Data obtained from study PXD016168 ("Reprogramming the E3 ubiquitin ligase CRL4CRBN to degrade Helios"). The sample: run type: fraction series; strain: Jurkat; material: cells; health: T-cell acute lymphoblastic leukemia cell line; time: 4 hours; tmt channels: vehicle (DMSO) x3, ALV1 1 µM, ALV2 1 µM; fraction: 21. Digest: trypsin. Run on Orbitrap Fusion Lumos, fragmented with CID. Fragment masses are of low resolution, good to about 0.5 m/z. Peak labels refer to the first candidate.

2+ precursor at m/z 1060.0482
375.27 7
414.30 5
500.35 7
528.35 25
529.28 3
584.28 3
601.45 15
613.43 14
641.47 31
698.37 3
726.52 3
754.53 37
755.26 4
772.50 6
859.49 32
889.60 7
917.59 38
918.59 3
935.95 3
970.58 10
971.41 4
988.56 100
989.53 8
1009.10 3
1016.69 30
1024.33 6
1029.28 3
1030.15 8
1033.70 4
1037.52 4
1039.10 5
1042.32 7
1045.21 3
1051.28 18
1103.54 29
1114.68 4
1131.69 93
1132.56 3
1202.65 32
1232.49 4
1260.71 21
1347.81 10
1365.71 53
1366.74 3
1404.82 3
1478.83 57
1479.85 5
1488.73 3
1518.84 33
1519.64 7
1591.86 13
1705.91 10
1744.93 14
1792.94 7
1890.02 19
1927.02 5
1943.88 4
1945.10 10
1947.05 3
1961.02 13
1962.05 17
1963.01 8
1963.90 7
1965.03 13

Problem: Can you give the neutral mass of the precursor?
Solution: 2118.082 Da, which is the difference m/z − 1.00728 multiplied by 2.

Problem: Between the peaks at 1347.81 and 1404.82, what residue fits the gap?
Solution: Gap: 57.01 | Match: glycine (G) | Residue mass: 57.02

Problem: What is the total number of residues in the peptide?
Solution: 17 residues.

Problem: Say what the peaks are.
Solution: 375.27 y3 | 601.45 y5 | 772.50 y7 | 859.49 y8 | 988.56 y9 | 1103.54 y10 | 1202.65 y11 | 1365.71 y12 | 1478.83 y13 | 1591.86 y14 | 1705.91 y15 | 1792.94 y16 | 414.30 b2 | 528.35 b3 | 641.47 b4 | 754.53 b5 | 917.59 b6 | 1016.69 b7 | 1131.69 b8 | 1260.71 b9 | 1347.81 b10 | 1404.82 b11 | 1518.84 b12 | 1744.93 b14 | 1945.10 b16 | 584.28 y5-NH3 | 698.37 y6-NH3 | 970.58 y9-H2O | 1114.68 b8-NH3 | 1927.02 b16-H2O | 500.35 a3 | 613.43 a4 | 726.52 a5 | 889.60 a6 | 1051.28 prec-H2O++ | 529.28 b3 13C | 918.59 b6 13C | 971.41 y9-H2O 13C | 989.53 y9 13C | 1132.56 b8 13C | 1366.74 y12 13C | 1479.85 y13 13C | 1519.64 b12 13C

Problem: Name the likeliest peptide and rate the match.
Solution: [+229.1629]-PSNILYVDESGNPESIR
P(correct): 99%
Other candidates: none found

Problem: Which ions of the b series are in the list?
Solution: b2, b3, b4, b5, b6, b7, b8, b9, b10, b11, b12, b14 and b16.

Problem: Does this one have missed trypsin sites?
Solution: The peptide contains none.

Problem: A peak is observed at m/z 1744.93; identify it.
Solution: Ion: b14. m/z: 1744.93. Corresponds to the first 14 residues (PSNILYVDESGNPE), charge 1+.